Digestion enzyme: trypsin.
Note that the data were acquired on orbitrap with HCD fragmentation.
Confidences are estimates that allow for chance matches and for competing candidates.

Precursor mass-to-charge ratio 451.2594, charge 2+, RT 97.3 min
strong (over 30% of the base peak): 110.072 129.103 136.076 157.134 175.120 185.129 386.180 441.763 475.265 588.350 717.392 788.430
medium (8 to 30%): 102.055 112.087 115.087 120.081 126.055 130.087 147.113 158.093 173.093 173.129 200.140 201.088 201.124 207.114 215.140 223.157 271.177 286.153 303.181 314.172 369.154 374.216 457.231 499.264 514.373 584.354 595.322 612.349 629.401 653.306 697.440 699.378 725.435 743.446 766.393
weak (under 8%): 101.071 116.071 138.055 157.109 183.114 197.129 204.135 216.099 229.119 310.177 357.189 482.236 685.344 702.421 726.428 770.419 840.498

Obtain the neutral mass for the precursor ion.
The value is 900.504 Da, the product of (m/z − 1.00728) and 2.

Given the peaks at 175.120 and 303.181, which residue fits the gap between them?
For a gap of 128.061, the match is glutamine (Q), with residue mass 128.059.

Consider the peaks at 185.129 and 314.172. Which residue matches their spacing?
Difference 129.043, in line with glutamate (E) (residue mass 129.043).

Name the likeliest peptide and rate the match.
  IAELTAQR (0.99)

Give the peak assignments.
101.07 = imm. Q | 102.06 = imm. E | 112.09 = imm. R-17 | 157.11 = y1-18 | 157.13 = a2 | 158.09 = y1-17 | 173.09 = internal TA | 175.12 = y1 | 185.13 = b2 | 197.13 = internal LT-18 | 201.09 = internal AE | 215.14 = internal LT | 286.15 = y2-17 | 303.18 = y2 | 314.17 = b3 | 357.19 = y3-17 | 374.22 = y3 | 475.27 = y4 | 588.35 = y5 | 699.38 = y6-18 | 717.39 = y6 | 770.42 = y7-18 | 788.43 = y7